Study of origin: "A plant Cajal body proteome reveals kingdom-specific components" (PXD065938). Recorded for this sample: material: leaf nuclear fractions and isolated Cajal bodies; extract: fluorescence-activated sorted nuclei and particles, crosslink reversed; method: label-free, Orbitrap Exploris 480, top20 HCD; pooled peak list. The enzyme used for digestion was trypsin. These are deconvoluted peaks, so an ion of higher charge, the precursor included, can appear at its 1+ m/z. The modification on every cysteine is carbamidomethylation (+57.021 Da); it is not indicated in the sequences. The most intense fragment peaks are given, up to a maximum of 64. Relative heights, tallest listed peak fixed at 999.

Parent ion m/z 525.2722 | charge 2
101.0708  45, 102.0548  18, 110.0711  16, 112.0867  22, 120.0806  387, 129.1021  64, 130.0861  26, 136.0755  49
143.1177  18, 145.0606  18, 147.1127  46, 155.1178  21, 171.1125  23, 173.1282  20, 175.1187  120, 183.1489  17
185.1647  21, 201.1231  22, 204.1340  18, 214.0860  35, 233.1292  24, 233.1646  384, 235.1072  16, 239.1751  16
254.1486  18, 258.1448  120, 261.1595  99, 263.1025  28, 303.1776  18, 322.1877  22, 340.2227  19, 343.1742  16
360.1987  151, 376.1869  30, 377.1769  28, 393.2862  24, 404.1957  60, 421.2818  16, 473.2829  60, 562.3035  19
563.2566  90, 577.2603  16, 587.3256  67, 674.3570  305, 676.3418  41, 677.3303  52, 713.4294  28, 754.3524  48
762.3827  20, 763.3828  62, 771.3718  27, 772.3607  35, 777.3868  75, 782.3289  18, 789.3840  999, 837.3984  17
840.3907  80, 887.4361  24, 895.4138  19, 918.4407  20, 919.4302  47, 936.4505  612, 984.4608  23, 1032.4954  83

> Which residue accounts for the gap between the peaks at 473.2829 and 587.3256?
That is a gap of 114.0427, so it matches asparagine (N) (residue mass 114.0429).

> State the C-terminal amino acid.
Arginine, symbol R.

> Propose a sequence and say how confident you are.
IFDSNIGQR (0.99)

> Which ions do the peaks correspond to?
789.3840 y7
936.4505 y8
120.0806 immonium F
233.1646 a2
674.3570 y6
360.1987 y3
175.1187 y1
261.1595 b2
587.3256 y5
473.2829 y4
919.4302 y8-NH3
101.0708 immonium Q
772.3607 y7-NH3
376.1869 b3
263.1025 int(FD)
771.3718 y7-H2O
171.1125 int(IG)
112.0867 immonium R-NH3
918.4407 y8-H2O
303.1776 y2
143.1177 int(IG-CO)
235.1072 int(FD-CO)
343.1742 y3-NH3
577.2603 b5

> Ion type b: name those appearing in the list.
b2, b3 and b5.